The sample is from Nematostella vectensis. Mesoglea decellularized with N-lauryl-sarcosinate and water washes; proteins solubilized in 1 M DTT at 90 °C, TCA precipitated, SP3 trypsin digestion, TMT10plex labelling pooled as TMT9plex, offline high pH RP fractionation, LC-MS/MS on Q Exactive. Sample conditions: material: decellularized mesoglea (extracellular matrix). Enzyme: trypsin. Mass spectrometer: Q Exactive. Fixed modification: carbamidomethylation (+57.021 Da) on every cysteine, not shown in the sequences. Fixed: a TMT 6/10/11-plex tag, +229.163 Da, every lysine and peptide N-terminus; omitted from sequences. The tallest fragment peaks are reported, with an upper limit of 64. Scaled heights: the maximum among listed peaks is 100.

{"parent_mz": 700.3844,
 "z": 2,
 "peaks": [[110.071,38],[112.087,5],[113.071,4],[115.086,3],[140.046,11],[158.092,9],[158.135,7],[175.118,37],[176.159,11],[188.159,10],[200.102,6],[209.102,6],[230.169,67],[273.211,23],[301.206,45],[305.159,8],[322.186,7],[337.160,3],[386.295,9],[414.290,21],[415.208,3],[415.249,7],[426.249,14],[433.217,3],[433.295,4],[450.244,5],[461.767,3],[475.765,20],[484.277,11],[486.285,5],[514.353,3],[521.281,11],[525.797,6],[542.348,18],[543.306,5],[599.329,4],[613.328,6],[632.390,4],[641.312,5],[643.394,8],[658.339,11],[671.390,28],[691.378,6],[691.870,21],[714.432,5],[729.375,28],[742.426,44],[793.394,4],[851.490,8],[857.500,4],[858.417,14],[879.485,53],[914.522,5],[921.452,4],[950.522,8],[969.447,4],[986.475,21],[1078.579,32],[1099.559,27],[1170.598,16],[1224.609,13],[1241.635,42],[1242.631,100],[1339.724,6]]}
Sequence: ALQEAHAQFR (firm)
Modified residues: only the fixed ones | Molecular formula: C59[13C]4H99N18[15N]O17 | Calculated monoisotopic mass: 1398.7571 Da | Precursor error: -2.0 ppm | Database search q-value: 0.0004
Assignments: immonium H (110.071), immonium R-NH3 (112.087), y1-NH3 (158.092), y1 (175.118), int(AQ) (200.102), int(AH) (209.102), intact tag (230.169), a1 (273.211), b1 (301.206), y2-NH3 (305.159), y2 (322.186), int(HAQ) (337.160), a2 (386.295), b2 (414.290), y3-NH3 (433.217), y3 (450.244), b7++ (475.765), a3 (514.353), y4 (521.281), b3 (542.348), b9++ (613.328), y5-NH3 (641.312), a4 (643.394), y5 (658.339), b4 (671.390), parent-H2O++ (691.378), parent-NH3++ (691.870), a5 (714.432), y6 (729.375), b5 (742.426), a6 (851.490), y7 (858.417), b6 (879.485), b7 (950.522), y8-NH3 (969.447), y8 (986.475), b8 (1078.579), y9 (1099.559)